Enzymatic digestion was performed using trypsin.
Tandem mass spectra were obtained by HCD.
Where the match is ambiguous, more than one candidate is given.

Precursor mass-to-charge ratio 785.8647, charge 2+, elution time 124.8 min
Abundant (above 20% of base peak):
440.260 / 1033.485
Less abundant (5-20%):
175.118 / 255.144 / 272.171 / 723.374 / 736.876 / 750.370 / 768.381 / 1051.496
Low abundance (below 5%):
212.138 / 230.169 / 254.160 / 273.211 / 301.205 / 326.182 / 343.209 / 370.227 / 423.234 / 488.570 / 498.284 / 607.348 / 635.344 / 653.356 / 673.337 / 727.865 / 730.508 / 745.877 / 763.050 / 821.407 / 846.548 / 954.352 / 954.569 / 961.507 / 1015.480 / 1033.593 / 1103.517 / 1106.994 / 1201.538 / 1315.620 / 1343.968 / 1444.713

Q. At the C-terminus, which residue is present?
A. Arginine, R.

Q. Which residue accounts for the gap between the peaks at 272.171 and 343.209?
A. The spacing of 71.038 matches alanine (A), whose residue mass is 71.037.

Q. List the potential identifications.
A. [+229.1629]-AS[+79.9663]QHDAPDPAPR, probability 99%

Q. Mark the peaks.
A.
175.118 → y1
230.169 → whole tag
254.160 → y2-18
255.144 → y2-17
272.171 → y2
273.211 → a1
301.205 → b1
326.182 → y3-17
343.209 → y3
370.227 → b2-98
423.234 → y4-17
440.260 → y4
498.284 → b3-98
635.344 → b4-98
723.374 → y7
736.876 → precursor-98^2
750.370 → b5-98
821.407 → b6-98
1033.485 → b8-98
1103.517 → y10

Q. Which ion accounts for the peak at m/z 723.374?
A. m/z 723.374, ion y7, the last 7 residues (APDPAPR), charge 1+.

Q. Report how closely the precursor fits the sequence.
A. The error is +0.6 ppm, given a calculated m/z of 785.8643.

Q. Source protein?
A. Uncharacterized protein (CHLRE_01g009850v5, A0A2K3E5B7), residues 83 to 94.

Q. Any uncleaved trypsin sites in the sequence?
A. None were missed.